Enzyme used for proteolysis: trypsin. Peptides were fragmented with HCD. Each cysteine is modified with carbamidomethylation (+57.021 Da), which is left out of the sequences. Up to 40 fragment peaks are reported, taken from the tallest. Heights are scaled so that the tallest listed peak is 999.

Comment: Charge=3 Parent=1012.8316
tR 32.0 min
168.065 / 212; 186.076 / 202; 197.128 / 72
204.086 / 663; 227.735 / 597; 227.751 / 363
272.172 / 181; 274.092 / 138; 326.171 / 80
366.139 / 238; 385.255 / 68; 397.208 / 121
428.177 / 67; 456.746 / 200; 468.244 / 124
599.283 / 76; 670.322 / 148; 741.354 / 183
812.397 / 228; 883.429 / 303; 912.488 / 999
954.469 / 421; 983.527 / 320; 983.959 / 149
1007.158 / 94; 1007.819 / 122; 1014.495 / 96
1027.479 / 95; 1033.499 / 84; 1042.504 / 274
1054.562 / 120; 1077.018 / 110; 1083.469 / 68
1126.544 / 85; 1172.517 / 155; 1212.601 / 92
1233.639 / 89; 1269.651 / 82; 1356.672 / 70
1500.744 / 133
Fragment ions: 272.172 is y2 +PR, 385.255 is y3 +L, 912.488 is y10, 456.746 is y10++, 983.527 is y11 +A, 1054.562 is y12 +A, 1269.651 is y15 +GGT, 1356.672 is y16 +S, 1500.744 is y18 +GS, 197.128 is b2 +PV, 326.171 is b3 +E, 397.208 is b4 +A, 468.244 is b5 +A, 599.283 is b6 +M, 670.322 is b7 +A, 741.354 is b8 +A, 812.397 is b9 +A, 883.429 is b10 +A, 954.469 is b11 +A, 1033.499 is b12-H2O, 1007.158 is p-NH3+++
Suggested sequence: PVEAAMAAAAAPASGNGVGSSGGTAAPGSGAGTLPR (almost certain)
Mods: none | Molecular formula: C125H206N40O46S | Monoisotopic mass: 3035.4731 Da | Matched intensity: 52% | Backbone bonds with an ion: 18 of 35 | Precursor neutral mass: 3035.473 Da | Residues the ladder does not order: P1-V2, P12-V18, G19-S20, G22-T24, P27-T33, P35-R36